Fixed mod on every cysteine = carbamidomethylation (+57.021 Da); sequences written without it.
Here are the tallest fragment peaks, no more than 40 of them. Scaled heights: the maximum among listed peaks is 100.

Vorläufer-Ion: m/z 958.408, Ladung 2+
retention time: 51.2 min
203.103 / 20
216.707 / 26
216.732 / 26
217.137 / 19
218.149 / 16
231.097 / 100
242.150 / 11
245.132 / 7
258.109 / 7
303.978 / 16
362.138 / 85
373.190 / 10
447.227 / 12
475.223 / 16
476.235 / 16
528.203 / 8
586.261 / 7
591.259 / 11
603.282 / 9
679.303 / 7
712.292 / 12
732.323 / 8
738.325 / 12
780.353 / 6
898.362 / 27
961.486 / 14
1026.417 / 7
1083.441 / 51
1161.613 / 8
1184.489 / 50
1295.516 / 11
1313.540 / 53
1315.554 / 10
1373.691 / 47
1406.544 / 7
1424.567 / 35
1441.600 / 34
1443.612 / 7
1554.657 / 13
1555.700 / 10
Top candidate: TEMIQETGQCFDEEAK
ID confidence: 99%
Other possibilities: none close
Modifications: only the fixed ones
Molecular formula: C78H122N20O32S2
Cleavages seen: 12 of 15
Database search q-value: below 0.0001
From protein: A-kinase anchoring protein 12 (AKAP12, A0A3Q1MSB2)
Stretches of unproven order: T1-E2, A15-K16
Labelled peaks: [(203.103, "a2+"), (217.137, "internal-MI-CO"), (218.149, "y2+"), (231.097, "b2+"), (242.150, "internal-IQ"), (245.132, "internal-MI"), (258.109, "internal-QE"), (362.138, "b3+"), (373.190, "internal-MIQ"), (447.227, "a4+"), (475.223, "b4+"), (476.235, "y4+"), (586.261, "b5-NH3+"), (591.259, "y5+"), (603.282, "b5+"), (712.292, "y12-H2O++"), (732.323, "b6+"), (738.325, "y6+"), (898.362, "y7+"), (1026.417, "y8+"), (1083.441, "y9+"), (1184.489, "y10+"), (1295.516, "y11-H2O+"), (1313.540, "y11+"), (1424.567, "y12-NH3+"), (1441.600, "y12+"), (1554.657, "y13+")]

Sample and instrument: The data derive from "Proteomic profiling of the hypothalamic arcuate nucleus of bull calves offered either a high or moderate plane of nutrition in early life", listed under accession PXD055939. The sample material stems from Bos taurus. Experimental condition: material: hypothalamic arcuate nucleus. Proteins were cut into peptides with trypsin. Setup: Q Exactive HF, HCD.